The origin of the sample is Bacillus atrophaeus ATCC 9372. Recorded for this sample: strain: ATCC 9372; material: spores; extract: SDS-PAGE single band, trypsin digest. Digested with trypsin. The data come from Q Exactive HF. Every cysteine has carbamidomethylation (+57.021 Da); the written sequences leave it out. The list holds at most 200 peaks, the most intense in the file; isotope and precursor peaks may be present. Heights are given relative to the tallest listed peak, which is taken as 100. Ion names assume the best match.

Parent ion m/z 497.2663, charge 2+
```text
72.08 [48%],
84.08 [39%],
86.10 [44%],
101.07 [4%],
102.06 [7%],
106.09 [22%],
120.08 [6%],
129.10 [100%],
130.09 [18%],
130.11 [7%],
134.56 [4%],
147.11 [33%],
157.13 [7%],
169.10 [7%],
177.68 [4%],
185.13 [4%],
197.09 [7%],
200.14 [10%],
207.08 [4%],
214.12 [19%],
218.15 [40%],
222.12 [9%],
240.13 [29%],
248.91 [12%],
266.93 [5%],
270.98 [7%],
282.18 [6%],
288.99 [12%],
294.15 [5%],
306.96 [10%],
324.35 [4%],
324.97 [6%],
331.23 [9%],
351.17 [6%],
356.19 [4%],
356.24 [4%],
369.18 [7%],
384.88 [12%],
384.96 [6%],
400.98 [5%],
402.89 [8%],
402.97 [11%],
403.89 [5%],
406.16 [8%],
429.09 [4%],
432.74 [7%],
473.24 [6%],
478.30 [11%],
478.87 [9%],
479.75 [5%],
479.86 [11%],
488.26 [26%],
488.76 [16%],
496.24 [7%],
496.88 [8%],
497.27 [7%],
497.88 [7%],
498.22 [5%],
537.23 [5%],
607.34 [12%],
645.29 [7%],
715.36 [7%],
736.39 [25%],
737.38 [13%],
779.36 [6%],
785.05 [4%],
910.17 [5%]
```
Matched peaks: 147.11 y1; 218.15 y2; 331.23 y3; 478.30 y4; 607.34 y5; 736.39 y6; 432.74 y7++; 129.10 y1-H2O; 130.09 y1-NH3; 200.14 y2-H2O; 240.13 b2-H2O; 369.18 b3-H2O; 645.29 b5-H2O; 102.06 a1; 488.26 parent-H2O++; 497.27 parent++; 406.16 internal-EEF; 84.08 immonium K-NH3; 86.10 immonium L/I; 120.08 immonium F; 130.11 y1-H2O iso1; 488.76 parent-H2O++ iso1; 737.38 y6 iso1
What it could be:
1. EKEEFIAK (secure, 99%)
Modifications: none
Chemical formula: C45H72N10O15
Explained intensity: 57%